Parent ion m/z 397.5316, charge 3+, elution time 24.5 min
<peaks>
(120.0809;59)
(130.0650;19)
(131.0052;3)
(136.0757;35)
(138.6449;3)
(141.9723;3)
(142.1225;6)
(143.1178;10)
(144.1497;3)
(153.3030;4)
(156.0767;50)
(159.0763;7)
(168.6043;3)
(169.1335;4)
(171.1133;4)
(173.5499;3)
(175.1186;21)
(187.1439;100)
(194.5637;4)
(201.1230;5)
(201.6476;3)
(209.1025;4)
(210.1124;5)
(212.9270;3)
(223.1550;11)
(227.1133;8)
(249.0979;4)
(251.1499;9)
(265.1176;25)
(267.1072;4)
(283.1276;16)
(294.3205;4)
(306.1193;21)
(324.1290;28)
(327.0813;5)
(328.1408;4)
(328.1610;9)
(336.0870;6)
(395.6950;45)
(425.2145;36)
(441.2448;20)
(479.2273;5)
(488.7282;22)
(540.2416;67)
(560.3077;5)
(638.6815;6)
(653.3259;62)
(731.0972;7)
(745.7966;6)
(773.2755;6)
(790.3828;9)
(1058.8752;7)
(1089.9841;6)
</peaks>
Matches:
* TIGEHIDSYR 99%
Theoretical neutral mass: 1189.5728 Da
Matched intensity: 59%
Backbone bonds with an ion: 6 of 9
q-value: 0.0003
Species: Candidatus Thiodictyon
Peak annotations: 136.0757 (Y immonium), 143.1178 (IG-CO internal), 171.1133 (IG internal), 175.1186 (y(1)), 187.1439 (a(2)), 223.1550 (HI-CO internal), 249.0979 (EH-H2O internal), 251.1499 (HI internal), 267.1072 (EH internal), 306.1193 (GEH-H2O internal), 324.1290 (GEH internal), 395.6950 (y(6)^2+), 425.2145 (y(3)), 488.7282 (y(8)^2+), 540.2416 (y(4)), 653.3259 (y(5)), 790.3828 (y(6))

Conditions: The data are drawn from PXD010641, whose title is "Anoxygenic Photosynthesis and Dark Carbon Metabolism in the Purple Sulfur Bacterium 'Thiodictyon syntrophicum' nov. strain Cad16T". Taxon: Candidatus Thiodictyon syntrophicum str. Cad16. Cell pellets lysed in sodium deoxycholate, sonicated, digested with iST kit; nanoLC C18 column, Q Exactive DDA, label-free quantification with MaxQuant. Recorded for this sample: strain: Cad16T; genome: GCA_002813775.1; material: cells from in situ dialysis bag culture; medium: autotrophic Pfennig's medium II; setting: Lake Cadagno chemocline, in situ. Cleaved with trypsin. Peptides were fragmented with HCD and the spectra were recorded on Q Exactive.